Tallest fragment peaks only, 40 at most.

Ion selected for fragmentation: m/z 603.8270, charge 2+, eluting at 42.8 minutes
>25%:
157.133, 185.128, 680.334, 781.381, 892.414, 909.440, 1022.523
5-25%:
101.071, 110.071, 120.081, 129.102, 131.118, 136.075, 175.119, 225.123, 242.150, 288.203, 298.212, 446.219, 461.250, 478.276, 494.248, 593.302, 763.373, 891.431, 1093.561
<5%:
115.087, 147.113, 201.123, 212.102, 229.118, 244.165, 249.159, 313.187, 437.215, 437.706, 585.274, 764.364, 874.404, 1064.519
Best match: LALQTSDW(+3.99)IR
Probability: 90%
Lower-ranked matches: n/a
Calculated mass: 1205.6404 Da | Share of listed intensity explained: 81% | Backbone bonds with an ion: 9 of 9 | From protein: Nicotinamide/nicotinic acid mononucleotide adenylyltransferase 3 (NMNAT3, Q96T66) | Species: Homo sapiens | Precursor neutral mass: 1205.639 Da
Marked peaks: imm(Q) 101.071, a2+ 157.133, y1+ 175.119, b2+ 185.128, internal LQ 242.150, y2+ 288.203, b3+ 298.212, internal ALQ 313.187, y7-H2O++ 446.219, y3-NH3+ 461.250, y3+ 478.276, y4+ 593.302, y5+ 680.334, y6-H2O+ 763.373, y6+ 781.381, y7-H2O+ 891.431, y7-NH3+ 892.414, y7+ 909.440, y8+ 1022.523, y9+ 1093.561

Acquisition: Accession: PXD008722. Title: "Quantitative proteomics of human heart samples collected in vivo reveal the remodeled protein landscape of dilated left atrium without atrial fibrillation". The sample originates from Homo sapiens. Sample details: material: right atrium biopsy; clinical group: mitral valve regurgitation; fraction: 3. Protease for the digest: trypsin. Measured on Q Exactive (HCD).